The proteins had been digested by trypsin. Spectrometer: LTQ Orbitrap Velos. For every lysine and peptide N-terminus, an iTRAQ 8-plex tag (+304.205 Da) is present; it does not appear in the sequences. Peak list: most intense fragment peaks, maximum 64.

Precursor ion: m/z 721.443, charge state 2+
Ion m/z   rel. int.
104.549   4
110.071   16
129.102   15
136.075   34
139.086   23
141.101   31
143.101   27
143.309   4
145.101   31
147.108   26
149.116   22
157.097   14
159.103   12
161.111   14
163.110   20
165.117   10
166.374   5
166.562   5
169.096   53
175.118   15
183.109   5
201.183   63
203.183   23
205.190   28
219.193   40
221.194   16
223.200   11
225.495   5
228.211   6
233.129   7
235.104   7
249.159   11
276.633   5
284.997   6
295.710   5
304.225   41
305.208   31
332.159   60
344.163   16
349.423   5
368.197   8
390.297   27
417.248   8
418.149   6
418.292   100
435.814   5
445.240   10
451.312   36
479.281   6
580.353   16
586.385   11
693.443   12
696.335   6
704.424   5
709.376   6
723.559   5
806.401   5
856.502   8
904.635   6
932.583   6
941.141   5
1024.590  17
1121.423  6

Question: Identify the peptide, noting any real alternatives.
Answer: LPAYIEK (confidence 0.95)

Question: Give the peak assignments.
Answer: {"b1": 418.29, "PAY internal": 332.16, "y1": 451.31, "imm(Y)": 136.08, "tag ion": 305.21, "a1": 390.30, "y6": 1024.59, "y2": 580.35, "y3": 693.44, "b3": 586.39, "PAYI internal": 445.24, "y4": 856.50}

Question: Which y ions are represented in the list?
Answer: y1, y2, y3, y4 and y6.